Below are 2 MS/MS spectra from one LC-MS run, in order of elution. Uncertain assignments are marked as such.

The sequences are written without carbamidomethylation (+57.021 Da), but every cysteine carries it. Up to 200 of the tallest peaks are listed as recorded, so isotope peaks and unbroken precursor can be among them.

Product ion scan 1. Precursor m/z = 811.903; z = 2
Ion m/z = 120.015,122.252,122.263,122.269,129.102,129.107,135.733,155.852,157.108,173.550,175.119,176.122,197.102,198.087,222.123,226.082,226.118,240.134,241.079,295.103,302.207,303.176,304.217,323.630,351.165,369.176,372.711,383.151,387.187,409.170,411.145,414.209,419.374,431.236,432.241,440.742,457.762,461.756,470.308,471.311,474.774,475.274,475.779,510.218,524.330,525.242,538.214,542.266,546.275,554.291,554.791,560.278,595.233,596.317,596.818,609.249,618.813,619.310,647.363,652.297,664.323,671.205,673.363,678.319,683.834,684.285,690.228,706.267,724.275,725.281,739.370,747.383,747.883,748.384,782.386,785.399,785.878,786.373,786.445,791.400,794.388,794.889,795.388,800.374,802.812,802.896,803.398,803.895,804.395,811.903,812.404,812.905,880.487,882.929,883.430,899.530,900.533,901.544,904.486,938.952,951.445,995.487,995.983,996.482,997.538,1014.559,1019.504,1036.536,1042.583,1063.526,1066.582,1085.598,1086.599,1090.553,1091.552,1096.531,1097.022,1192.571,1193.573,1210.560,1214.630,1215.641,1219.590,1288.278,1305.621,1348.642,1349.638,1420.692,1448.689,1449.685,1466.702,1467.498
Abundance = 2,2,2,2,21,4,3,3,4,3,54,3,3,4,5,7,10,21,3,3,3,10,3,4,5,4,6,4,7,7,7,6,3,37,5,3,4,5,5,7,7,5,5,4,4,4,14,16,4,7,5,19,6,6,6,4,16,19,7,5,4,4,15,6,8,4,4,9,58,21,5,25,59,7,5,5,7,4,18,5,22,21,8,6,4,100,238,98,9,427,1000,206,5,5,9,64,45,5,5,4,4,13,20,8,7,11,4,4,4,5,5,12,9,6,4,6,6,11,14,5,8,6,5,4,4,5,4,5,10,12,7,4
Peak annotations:
ion	m/z
y_1-H2O	157.108
y_1	175.119
y_1 isotope	176.122
y_2	303.176
int(KEE-H2O)	369.176
int(KEE)	387.187
b_3	409.170
y_3-NH3	414.209
y_3	431.236
y_3 isotope	432.241
a_4	510.218
b_4	538.214
y_4-H2O	542.266
y_4	560.278
b_5	609.249
y_5	673.363
b_6-H2O	706.267
b_6	724.275
b_6 isotope	725.281
y_6	786.445
p-H2O++	802.896
p++	811.903
y_7	899.530
y_7 isotope	900.533
y_7 2nd isotope	901.544
y_8-NH3	997.538
y_8	1014.559
b_9	1063.526
y_9	1085.598
y_9 isotope	1086.599
b_10	1192.571
b_10 isotope	1193.573
y_10	1214.630
y_10 isotope	1215.641
a_12	1420.692
b_12	1448.689
b_12 isotope	1449.685
Top hit: EKEEADLLLEQQR with a sodium ion in place of a proton (+21.982 Da); the site is not settled [more likely than not] / KEEEADLLLEQQR and a sodium ion in place of a proton (+21.982 Da), position not fixed by the fragments [less likely]

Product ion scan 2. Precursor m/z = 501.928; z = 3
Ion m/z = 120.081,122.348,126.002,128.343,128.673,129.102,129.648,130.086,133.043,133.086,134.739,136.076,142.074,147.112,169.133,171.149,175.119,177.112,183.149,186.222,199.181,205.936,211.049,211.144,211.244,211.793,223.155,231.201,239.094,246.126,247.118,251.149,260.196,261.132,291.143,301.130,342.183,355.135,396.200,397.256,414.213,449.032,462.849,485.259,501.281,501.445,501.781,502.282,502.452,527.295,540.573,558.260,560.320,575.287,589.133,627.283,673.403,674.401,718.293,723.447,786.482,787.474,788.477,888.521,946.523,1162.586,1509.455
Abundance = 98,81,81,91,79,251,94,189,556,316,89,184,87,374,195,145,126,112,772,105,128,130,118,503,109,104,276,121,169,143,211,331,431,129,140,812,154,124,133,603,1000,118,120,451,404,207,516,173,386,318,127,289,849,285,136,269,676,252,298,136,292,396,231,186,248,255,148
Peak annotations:
ion	m/z
y_1-H2O	129.102
y_1-NH3	130.086
Imm-C(cam)	133.043
Imm-Y	136.076
y_1	147.112
a_2	183.149
b_2	211.144
y_2	260.196
b_3	342.183
y_3	397.256
int(LYH)	414.213
int(LLYH)	527.295
b_5	558.260
y_4	560.320
y_5	673.403
y_5 isotope	674.401
b_6	718.293
y_6	786.482
y_7	946.523
y_9	1162.586
Top hit: PLMSECLLYHIK [almost certain]

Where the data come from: The analysed material came from Homo sapiens. Crosslinking mass spectrometry of purified recombinant human KIF1C-GFP to probe intramolecular autoinhibitory contacts between motor domain and stalk. KIF1C was crosslinked alone at physiological salt, alone at high salt, or together with the PTPN21 FERM domain, using BS3 or EDC crosslinkers. Experimental condition: material: purified recombinant KIF1C-GFP; treatment: none (KIF1C alone); salt: 500 mM NaCl. Protease: trypsin. The instrument in this experiment was Orbitrap Fusion.